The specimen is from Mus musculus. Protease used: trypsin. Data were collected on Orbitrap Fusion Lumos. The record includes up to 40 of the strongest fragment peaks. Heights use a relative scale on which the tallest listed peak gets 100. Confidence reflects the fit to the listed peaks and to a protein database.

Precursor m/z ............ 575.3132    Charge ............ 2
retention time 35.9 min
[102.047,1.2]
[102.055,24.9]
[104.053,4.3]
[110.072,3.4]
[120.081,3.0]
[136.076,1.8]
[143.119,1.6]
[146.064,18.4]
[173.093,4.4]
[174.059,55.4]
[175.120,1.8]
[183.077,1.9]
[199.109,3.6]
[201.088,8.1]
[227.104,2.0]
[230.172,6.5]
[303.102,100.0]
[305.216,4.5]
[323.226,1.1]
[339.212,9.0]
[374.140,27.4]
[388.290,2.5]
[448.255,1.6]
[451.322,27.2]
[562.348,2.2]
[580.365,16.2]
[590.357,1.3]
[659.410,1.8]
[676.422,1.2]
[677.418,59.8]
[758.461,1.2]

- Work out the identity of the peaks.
  102.055 = E immonium, 104.053 = M immonium, 146.064 = a1, 173.093 = internal-EA-CO, 174.059 = b1, 183.077 = internal-EA-H2O, 199.109 = internal-PE-CO, 201.088 = internal-EA, 227.104 = internal-PE, 303.102 = b2, 305.216 = cleaved tag, 374.140 = b3, 451.322 = y1, 580.365 = y2, 659.410 = y3-H2O, 677.418 = y3

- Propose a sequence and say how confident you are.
  (ac)-MEAVPEK(tmtpro)
Confidence in the match: 99%

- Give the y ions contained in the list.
  y1, y2 and y3.

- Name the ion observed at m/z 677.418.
  The ion y3 gives the peak at m/z 677.418; it corresponds to the last 3 residues (PEK), charge 1+.